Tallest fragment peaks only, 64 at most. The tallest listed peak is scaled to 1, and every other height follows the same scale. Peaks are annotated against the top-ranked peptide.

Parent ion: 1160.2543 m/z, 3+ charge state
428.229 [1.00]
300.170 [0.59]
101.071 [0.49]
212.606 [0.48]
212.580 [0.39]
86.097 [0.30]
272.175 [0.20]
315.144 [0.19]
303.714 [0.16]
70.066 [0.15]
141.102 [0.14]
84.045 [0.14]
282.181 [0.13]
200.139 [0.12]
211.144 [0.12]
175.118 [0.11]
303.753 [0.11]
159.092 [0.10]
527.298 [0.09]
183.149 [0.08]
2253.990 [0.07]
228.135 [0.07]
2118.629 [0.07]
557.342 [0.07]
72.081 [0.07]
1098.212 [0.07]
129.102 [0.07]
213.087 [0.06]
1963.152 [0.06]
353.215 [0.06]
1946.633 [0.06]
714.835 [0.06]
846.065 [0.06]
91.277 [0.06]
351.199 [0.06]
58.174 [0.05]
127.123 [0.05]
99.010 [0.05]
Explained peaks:
* 175.118 = y(1)
* 300.170 = b(2)
* 428.229 = b(3)
* 527.298 = b(4)
* 200.139 = y(3)-17^2
* 272.175 = a(2)
* 183.149 = internal-PL-28
* 211.144 = internal-PL
* 213.087 = internal-PD
* 228.135 = internal-QV
* 282.181 = internal-PLA
* 315.144 = internal-WQ
* 70.066 = immonium P
* 72.081 = immonium V
* 84.045 = immonium E-18
* 86.097 = immonium L/I
* 101.071 = immonium Q
* 159.092 = immonium W
Rank 1: IWQVPLAASAASAPDLLTTESM[Oxidation]DLGDYETLKR 0.60
Observed mass: 3477.741 Da

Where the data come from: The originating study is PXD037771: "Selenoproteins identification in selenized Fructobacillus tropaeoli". Sample from Fructobacillus tropaeoli. Cell-free extract separated by SEC (Superdex 200) with ICP-MS detection of Se; main peak collected, reduced (DTT), alkylated (iodoacetamide), trypsin digested on filter; nanoLC C18 90 min gradient, Q Exactive HF MS/MS. Experimental condition: strain: CRL 2034; material: cell-free extract; medium: MRSf; time: 24 h growth; extract: size-exclusion chromatography selenium peak fraction, trypsin digest. Proteolysis: trypsin. The mass spectrometer used was Q Exactive HF, with HCD as the fragmentation method.